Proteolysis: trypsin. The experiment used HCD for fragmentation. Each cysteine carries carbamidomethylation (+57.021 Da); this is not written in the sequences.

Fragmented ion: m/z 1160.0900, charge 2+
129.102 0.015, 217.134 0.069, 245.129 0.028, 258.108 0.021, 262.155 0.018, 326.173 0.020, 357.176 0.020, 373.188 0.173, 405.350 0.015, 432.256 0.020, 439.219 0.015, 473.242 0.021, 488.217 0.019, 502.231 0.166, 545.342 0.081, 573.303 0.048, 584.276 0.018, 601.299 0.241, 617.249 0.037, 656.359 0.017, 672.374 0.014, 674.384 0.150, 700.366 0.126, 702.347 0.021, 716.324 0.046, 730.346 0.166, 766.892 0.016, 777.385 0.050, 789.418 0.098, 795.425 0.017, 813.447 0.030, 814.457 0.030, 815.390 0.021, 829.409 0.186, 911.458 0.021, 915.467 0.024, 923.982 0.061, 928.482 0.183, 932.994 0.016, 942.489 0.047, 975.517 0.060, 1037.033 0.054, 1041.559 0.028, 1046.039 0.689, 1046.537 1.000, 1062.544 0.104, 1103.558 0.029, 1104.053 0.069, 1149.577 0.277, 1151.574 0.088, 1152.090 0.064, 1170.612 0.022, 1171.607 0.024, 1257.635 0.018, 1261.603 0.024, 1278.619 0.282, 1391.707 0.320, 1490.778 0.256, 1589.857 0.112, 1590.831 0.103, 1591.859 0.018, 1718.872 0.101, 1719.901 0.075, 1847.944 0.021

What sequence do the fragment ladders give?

Given a precursor m/z of 1160.0900 and a charge of 2+, the neutral mass equals 2318.165 Da.

With water plus a proton (19.018) as the starting point, the y ladder from the C-terminus reads:
y? 432.256: +413.238 = an open gap
y? 545.342: +113.086 = L/I
y? 674.384: +129.042 = E
y? 789.418: +115.034 = D
y? 975.517: +186.099 = a gap that fits W, or S + V (order open)
y? 1062.544: +87.027 = S
y? 1149.577: +87.033 = S
y? 1278.619: +129.042 = E
y? 1391.707: +113.088 = L/I
y? 1490.778: +99.071 = V
y? 1589.857: +99.079 = V
Last y ion to MH+: 729.32 = an open gap

b ladder (N-terminus first), start = proton (1.007):
b? 326.173: +325.166 = an open gap
b? 473.242: +147.069 = F
b? 601.299: +128.057 = Q
b? 730.346: +129.047 = E
b? 829.409: +99.063 = V
b? 928.482: +99.073 = V
b? 1041.559: +113.077 = L/I
b? 1170.612: +129.053 = E
b? 1257.635: +87.023 = S

These steps get as far as <325.166>FQEVVLESS<186.099>DEL<413.238>, leaving the gaps open. L stands for leucine or isoleucine, which have the same mass.

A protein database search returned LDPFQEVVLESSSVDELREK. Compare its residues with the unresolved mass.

LDP weighs 325.164, for the gap of 325.166.
SV weighs 186.100, for the gap of 186.099.
REK weighs 413.239, for the gap of 413.238.
Whole peptide: calculated 2318.164 Da, measured 2318.165.

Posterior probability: 99%
Assignments:
* 432.26 = y3 +REK
* 545.34 = y4 +L
* 674.38 = y5 +E
* 789.42 = y6 +D
* 975.52 = y8 +SV
* 1062.54 = y9 +S
* 1149.58 = y10 +S
* 1278.62 = y11 +E
* 1391.71 = y12 +L
* 1490.78 = y13 +V
* 1589.86 = y14 +V
* 795.43 = y14++
* 1718.87 = y15 +E
* 923.98 = y16++ +Q
* 1046.04 = y18++ +PF
* 1103.56 = y19++ +D
* 326.17 = b3 +LDP
* 473.24 = b4 +F
* 601.30 = b5 +Q
* 730.35 = b6 +E
* 829.41 = b7 +V
* 928.48 = b8 +V
* 1041.56 = b9 +L
* 1170.61 = b10 +E
* 1257.64 = b11 +S
* 129.10 = y1-H2O
* 1261.60 = y11-NH3
* 915.47 = y16-NH3++
* 1037.03 = y18-H2O++
* 584.28 = b5-NH3
* 911.46 = b8-NH3
* 573.30 = a5
* 702.35 = a6
* 1151.57 = prec-NH3++
* 217.13 = int PF-CO
* 245.13 = int PF
* 258.11 = int QE
* 357.18 = int QEV
* 373.19 = int PFQ
* 488.22 = int DPFQ
* 502.23 = int PFQE
* 700.37 = int PFQEVV
* 1046.54 = y18++ M+1
* 1104.05 = y19++ M+1
* 1171.61 = b10 M+1